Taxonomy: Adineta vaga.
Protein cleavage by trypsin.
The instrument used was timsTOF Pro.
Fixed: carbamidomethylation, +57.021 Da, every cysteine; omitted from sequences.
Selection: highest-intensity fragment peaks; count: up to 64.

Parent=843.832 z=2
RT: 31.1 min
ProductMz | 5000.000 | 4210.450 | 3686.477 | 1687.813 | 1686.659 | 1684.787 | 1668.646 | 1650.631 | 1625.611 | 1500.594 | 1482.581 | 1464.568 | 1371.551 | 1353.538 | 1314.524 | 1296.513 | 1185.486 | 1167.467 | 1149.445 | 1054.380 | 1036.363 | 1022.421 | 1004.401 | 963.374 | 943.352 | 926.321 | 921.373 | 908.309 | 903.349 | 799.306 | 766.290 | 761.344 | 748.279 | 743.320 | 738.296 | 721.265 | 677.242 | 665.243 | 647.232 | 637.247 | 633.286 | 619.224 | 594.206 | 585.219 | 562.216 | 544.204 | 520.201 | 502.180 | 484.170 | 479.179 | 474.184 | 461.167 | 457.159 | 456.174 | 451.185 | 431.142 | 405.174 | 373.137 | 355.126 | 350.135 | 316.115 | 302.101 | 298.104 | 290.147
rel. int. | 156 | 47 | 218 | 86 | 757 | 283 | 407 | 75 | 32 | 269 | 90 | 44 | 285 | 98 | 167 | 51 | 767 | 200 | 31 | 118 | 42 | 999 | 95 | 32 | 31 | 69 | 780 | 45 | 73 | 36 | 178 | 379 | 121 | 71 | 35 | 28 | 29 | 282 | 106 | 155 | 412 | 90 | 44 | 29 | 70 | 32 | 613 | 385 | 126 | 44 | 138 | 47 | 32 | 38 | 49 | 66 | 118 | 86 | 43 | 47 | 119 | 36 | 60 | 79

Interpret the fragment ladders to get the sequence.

The precursor m/z of 843.832 at charge 2+ translates to a neutral mass of 1685.649 Da.

y series, C-terminal residue first, counted from water plus a proton (19.018):
y2 290.147: +271.129 = possibly D + R
y3 405.174: +115.027 = D
y4 520.201: +115.027 = D
y5 633.286: +113.085 = L/I
y6 761.344: +128.058 = Q
y7 921.373: +160.029 = C(+57.02)
y8 1022.421: +101.048 = T
y9 1185.486: +163.065 = Y
y10 1314.524: +129.038 = E
y11 1371.551: +57.027 = G
y12 1500.594: +129.043 = E
Gap between the last y ion and the whole peptide (MH+): 186.06 = possibly W, or A + D, or E + G

b ions in order from the N-terminus, measured from a proton (1.007):
b? 316.115: +315.108 = possibly E + W
b? 373.137: +57.022 = G
b? 502.180: +129.043 = E
b? 665.243: +163.063 = Y
b? 766.290: +101.047 = T
b? 926.321: +160.031 = C(+57.02)
b? 1054.380: +128.059 = Q
b? 1167.467: +113.087 = L/I

These steps get as far as <gap 186.06>EGEYTCQLDD<gap 271.129>, leaving the gaps open. I and L are not distinguished.

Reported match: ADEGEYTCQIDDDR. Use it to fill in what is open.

186.06 Da is AD, whose residues add up to 186.064.
271.129 Da is DR, whose residues add up to 271.128.
Whole peptide: calculated 1685.648 Da, measured 1685.649.

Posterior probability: 99%
Fragment matches: [(290.15, "y2"), (298.10, "b3-H2O"), (302.10, "DEG internal"), (316.12, "b3"), (350.14, "GEY internal"), (355.13, "b4-H2O"), (373.14, "b4"), (405.17, "y3"), (431.14, "DEGE internal"), (451.19, "GEYT internal"), (474.18, "a5"), (479.18, "EGEY internal"), (484.17, "b5-H2O"), (502.18, "b5"), (520.20, "y4"), (633.29, "y5"), (637.25, "a6"), (647.23, "b6-H2O"), (665.24, "b6"), (738.30, "a7"), (748.28, "b7-H2O"), (761.34, "y6"), (766.29, "b7"), (799.31, "y13-H2O++"), (908.31, "b8-H2O"), (921.37, "y7"), (926.32, "b8"), (1022.42, "y8"), (1036.36, "b9-H2O"), (1054.38, "b9"), (1149.45, "b10-H2O"), (1167.47, "b10"), (1185.49, "y9"), (1296.51, "y10-H2O"), (1314.52, "y10"), (1353.54, "y11-H2O"), (1371.55, "y11"), (1482.58, "y12-H2O"), (1500.59, "y12"), (1686.66, "p")]